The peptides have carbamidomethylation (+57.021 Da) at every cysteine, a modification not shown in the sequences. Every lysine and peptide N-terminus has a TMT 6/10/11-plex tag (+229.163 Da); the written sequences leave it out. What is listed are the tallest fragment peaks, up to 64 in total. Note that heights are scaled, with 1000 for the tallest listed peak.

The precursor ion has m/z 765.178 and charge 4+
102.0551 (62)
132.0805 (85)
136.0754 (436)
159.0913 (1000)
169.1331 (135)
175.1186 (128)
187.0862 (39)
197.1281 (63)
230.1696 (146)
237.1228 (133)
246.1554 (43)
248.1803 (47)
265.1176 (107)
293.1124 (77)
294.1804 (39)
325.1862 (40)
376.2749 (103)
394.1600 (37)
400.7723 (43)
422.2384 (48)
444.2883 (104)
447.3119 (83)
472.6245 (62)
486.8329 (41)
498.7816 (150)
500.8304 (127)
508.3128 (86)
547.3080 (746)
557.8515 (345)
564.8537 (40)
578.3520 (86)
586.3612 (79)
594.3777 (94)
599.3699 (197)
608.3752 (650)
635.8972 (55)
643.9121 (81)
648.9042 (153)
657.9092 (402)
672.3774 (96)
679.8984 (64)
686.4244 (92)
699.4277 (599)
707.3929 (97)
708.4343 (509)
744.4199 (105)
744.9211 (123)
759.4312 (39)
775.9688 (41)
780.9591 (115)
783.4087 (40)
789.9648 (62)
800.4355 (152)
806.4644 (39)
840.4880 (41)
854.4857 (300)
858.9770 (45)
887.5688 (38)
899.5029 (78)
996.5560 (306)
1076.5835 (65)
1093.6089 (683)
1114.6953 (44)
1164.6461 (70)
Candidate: KNVSINTVTYEWAPPVQNQALAR (confidence 99%)
Elemental formula: C132[13C]8H223N35[15N]2O39
Calculated mass: 3056.6813 Da
Intensity explained: 84%
Bonds covered: 17 of 22
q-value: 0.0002
Protein match: Testin (Tes, P47226)
Location: 107-129
Organism: Mus musculus
Precursor neutral mass: 3056.683 Da
Order not shown by the fragments: K1-V3, N18-L21
Peak annotations: 102.06 (imm E); 136.08 (imm Y); 159.09 (imm W); 169.13 (PV-CO internal); 175.12 (y1); 197.13 (PV internal); 230.17 (cleaved tag); 237.12 (TY-CO internal); 246.16 (y2); 265.12 (TY internal); 293.11 (YE internal); 294.18 (PPV internal); 325.19 (PVQ internal); 394.16 (TYE internal); 400.77 (b3 2+); 422.24 (PPVQ internal); 444.29 (b4 2+); 498.78 (y9 2+); 500.83 (b5 2+); 547.31 (y10 2+); 557.85 (b6 2+); 599.37 (b7-H2O 2+); 608.38 (b7 2+); 648.90 (b8-H2O 2+); 657.91 (b8 2+); 672.38 (y6); 699.43 (b9-H2O 2+); 708.43 (b9 2+); 780.96 (b10-H2O 2+); 783.41 (y7-NH3); 789.96 (b10 2+); 800.44 (y7); 854.49 (b11 2+); 887.57 (b4); 899.50 (y8); 996.56 (y9); 1076.58 (y10-NH3); 1093.61 (y10); 1114.70 (b6); 1164.65 (y11)

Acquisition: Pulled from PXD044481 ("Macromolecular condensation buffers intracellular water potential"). Sample source (organism): Mus musculus. The protease here was trypsin. Acquired on Q Exactive with HCD.